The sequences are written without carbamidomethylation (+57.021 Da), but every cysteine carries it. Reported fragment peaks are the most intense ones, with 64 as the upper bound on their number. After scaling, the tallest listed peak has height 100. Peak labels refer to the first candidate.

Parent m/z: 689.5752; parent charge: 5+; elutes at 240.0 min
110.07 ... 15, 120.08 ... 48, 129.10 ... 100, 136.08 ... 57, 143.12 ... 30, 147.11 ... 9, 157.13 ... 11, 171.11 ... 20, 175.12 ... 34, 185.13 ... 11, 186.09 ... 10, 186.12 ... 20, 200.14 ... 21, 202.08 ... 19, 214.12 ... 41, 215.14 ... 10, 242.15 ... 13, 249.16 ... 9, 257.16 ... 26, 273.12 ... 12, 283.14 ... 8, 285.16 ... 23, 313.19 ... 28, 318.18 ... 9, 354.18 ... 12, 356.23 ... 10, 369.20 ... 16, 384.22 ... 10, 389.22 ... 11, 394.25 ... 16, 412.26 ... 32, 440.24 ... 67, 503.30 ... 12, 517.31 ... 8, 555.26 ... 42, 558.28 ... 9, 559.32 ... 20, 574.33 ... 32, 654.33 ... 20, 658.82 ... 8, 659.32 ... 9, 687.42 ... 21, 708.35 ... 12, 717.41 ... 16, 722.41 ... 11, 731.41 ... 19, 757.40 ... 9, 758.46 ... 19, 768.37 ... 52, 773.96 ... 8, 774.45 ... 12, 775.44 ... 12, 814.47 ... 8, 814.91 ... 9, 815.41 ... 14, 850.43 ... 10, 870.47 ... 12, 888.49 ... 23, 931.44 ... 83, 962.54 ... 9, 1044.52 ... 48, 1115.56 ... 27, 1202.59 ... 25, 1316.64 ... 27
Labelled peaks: 175.12 (y(1)+), 369.20 (y(3)+), 440.24 (y(4)+), 555.26 (y(5)+), 654.33 (y(6)+), 768.37 (y(7)+), 931.44 (y(8)+), 1044.52 (y(9)+), 1115.56 (y(10)+), 558.28 (y(10)++), 1202.59 (y(11)+), 1316.64 (y(12)+), 658.82 (y(12)++), 708.35 (y(13)++), 814.91 (y(16)++), 850.43 (y(17)++), 313.19 (b(3)+), 412.26 (b(4)+), 559.32 (b(5)+), 888.49 (b(8)+), 731.41 (b(14)++), 394.25 (b(4)-H2O+), 870.47 (b(8)-H2O+), 722.41 (b(14)-H2O++), 814.47 (b(16)-H2O++), 143.12 (IG-CO internal), 157.13 (LA-CO internal), 171.11 (IG internal), 185.13 (LA internal), 186.09 (AGG internal), 186.12 (GK internal), 200.14 (AK internal), 202.08 (NS internal), 214.12 (VN internal), 242.15 (GLA internal), 273.12 (NSA internal), 285.16 (VAGG internal), 318.18 (FGL internal), 389.22 (FGLA internal), 110.07 (immonium H), 120.08 (immonium F), 136.08 (immonium Y), 659.32 (y(12)++ M+1), 815.41 (y(16)++ M+1)
Match: (ac)-AAKVFESIGKFGLALAVAGGVVNSALYNVDAGHR
Assignment confidence: confident
Lower-ranked matches: none
PTMs: acetylation on the N-terminus
Formula: C156H247N43O45
Precursor mass error: +1.0 ppm
Bonds covered: 19 of 33
Protein match: Prohibitin 1 (PHB1, P35232)
Observed mass: 3442.840 Da

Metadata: The sample was sourced from Homo sapiens. Recorded for this sample: material: peripheral blood mononuclear cells; treatment: inflammatory stimulation plus dexamethasone; extract: nuclear proteins; method: Q Exactive LC-MS/MS. Digestion enzyme: trypsin. Frag. method: HCD.